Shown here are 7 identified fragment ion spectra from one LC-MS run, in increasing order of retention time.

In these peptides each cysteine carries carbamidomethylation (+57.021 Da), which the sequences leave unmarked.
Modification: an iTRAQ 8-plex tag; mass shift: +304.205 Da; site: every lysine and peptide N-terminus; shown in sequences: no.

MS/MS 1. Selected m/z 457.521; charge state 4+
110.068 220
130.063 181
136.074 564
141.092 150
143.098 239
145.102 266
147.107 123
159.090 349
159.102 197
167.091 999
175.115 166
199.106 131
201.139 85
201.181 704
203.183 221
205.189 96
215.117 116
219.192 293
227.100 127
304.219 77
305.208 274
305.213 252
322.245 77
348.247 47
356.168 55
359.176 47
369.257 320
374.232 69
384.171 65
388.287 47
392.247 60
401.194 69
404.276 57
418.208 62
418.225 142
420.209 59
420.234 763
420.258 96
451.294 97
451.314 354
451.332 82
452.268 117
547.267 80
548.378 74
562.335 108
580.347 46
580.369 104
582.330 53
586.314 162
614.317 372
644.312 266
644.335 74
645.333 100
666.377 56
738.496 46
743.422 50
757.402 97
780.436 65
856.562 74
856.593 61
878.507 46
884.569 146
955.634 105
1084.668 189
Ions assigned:
136.074 immonium Y
305.213 intact tag
369.257 b1++
451.314 y1
580.369 y2
743.422 y3
856.593 a2
884.569 b2
955.634 b3
1084.668 b4
Hits:
  KFAEYEK | 98%

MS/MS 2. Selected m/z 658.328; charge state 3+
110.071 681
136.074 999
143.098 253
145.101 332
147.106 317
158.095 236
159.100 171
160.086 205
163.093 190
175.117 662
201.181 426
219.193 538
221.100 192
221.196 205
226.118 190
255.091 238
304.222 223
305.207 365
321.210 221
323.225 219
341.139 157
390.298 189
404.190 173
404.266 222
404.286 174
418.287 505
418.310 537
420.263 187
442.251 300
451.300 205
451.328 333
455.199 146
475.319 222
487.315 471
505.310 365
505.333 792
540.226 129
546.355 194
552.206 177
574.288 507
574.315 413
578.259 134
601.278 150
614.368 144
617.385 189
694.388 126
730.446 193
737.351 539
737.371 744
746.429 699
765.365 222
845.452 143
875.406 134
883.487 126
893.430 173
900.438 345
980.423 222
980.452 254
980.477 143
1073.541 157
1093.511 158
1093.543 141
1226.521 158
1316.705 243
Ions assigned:
136.074 immonium Y
158.095 y1-NH3
175.117 y1
305.207 intact tag
390.298 a1
404.190 y3
418.287 b1
487.315 b2-H2O
505.333 b2
574.288 y5
730.446 b4
737.351 y6
845.452 b5
900.438 y7
1073.541 b7
1226.521 y10-NH3
Hits:
  ISPQDNNYYGLNDR | 99%

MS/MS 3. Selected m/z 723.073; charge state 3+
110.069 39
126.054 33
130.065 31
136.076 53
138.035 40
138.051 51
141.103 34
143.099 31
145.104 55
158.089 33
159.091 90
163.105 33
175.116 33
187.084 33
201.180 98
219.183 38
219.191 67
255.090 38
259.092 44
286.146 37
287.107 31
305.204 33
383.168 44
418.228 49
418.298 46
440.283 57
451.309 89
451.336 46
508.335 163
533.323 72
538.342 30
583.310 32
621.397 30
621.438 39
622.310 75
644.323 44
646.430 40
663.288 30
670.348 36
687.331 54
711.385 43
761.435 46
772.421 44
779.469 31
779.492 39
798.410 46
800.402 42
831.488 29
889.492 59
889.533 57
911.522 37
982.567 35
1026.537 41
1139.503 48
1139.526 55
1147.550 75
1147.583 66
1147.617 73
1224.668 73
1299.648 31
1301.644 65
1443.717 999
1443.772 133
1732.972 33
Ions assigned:
418.298 b1
451.309 y1
508.335 y2
533.323 b2
761.435 b4
779.492 y5
889.492 b5
889.533 y6-H2O
1147.583 b7
Hits:
  IDIDQEEIQGTLGK | 99%

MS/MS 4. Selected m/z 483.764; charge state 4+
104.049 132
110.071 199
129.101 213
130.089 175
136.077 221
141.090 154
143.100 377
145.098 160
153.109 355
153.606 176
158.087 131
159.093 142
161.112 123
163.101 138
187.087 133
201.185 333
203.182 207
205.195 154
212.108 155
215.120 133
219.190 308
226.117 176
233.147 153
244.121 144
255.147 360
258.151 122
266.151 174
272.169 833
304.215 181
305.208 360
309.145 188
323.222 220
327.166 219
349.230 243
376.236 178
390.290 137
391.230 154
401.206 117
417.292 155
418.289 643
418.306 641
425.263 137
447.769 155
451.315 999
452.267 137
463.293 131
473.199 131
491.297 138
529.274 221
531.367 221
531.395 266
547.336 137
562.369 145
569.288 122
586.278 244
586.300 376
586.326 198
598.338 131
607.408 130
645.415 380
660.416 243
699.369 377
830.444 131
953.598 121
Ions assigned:
104.049 immonium M
255.147 y2-NH3
272.169 y2
305.208 intact tag
390.290 a1
401.206 y3
418.289 b1
529.274 y4
531.367 b2
586.300 y5
645.415 b3
699.369 y6
Hits:
  LINPQTMMLGQEPR | 90%

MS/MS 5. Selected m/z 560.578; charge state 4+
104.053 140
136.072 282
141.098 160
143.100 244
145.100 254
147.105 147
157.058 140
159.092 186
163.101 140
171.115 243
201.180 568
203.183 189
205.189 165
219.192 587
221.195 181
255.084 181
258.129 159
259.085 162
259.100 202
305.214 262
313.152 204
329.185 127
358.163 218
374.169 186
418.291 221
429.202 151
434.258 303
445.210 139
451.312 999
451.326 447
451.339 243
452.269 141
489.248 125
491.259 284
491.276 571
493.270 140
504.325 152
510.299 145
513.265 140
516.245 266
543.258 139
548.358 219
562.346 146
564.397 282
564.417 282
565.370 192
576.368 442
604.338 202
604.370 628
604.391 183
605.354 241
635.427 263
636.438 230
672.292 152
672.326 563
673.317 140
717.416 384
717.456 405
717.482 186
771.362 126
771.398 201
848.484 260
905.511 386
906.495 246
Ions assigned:
104.053 immonium M
305.214 intact tag
434.258 b1
451.312 y1
452.269 y17++++
491.276 b2
564.397 y2
576.368 a3
604.370 b3
635.427 y3
717.456 b4
848.484 b5
905.511 b6
Hits:
  EGLLMGISSGAAAAAAIK | 99%

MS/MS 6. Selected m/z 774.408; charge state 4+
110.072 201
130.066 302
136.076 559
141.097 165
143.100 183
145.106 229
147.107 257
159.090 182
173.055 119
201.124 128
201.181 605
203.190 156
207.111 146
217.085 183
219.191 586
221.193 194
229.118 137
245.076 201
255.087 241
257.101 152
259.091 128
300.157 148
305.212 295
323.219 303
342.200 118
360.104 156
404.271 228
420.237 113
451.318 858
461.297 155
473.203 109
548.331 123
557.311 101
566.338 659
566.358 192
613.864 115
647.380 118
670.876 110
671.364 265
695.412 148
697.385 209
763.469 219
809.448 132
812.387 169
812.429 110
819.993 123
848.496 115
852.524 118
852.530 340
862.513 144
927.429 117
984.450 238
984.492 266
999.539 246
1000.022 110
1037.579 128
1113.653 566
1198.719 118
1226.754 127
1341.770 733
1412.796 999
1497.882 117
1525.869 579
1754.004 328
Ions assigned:
173.055 int(GD)
201.124 int(ID-CO)
229.118 int(ID)
245.076 int(DE)
300.157 int(IDA)
305.212 intact tag
342.200 int(LLD)
360.104 int(DED)
451.318 y1
548.331 y2-H2O
566.338 y2
613.864 b5++
697.385 y3
819.993 b9++
852.530 b2
927.429 y5
984.450 y6
999.539 b12++
1113.653 b4
1226.754 b5
1341.770 b6
1412.796 b7
1497.882 a8
1525.869 b8
1754.004 b10
Hits:
  KDFNIDALLDEDLGDDMDK | 99%

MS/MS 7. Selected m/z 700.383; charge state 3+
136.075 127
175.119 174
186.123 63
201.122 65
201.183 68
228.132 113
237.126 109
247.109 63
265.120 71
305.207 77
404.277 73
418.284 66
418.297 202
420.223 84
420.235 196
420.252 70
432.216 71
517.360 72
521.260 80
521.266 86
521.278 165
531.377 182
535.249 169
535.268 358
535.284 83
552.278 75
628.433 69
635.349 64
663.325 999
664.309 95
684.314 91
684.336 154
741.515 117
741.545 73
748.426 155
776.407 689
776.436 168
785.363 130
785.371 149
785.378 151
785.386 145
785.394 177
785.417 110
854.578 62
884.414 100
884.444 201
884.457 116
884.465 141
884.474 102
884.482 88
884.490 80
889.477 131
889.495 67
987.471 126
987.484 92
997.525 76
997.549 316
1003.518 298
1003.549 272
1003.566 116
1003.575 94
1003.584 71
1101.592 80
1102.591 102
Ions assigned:
136.075 immonium Y
175.119 y1
201.122 int(VT)
228.132 int(LN)
237.126 int(TY-CO)
247.109 int(TY-H2O)
265.120 int(TY)
420.223 y4
420.235 b1
521.266 y5
535.268 b2
663.325 b3
684.336 y6
776.407 b4
785.378 y7
884.444 y8
889.495 b5
997.525 y9
1003.549 b6
1102.591 b7
Hits:
  DDQILNVLVTYTASSR | 99%

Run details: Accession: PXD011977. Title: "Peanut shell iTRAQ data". Sample organism: Arachis hypogaea. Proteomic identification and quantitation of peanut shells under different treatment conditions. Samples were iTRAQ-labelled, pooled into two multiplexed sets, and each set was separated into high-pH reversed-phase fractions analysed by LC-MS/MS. Sample details: run type: fraction series; material: shell; extract: high-pH reversed-phase peptide fraction; itraq channels: mixed treatment conditions. Digest: trypsin. MS used: TripleTOF 5600.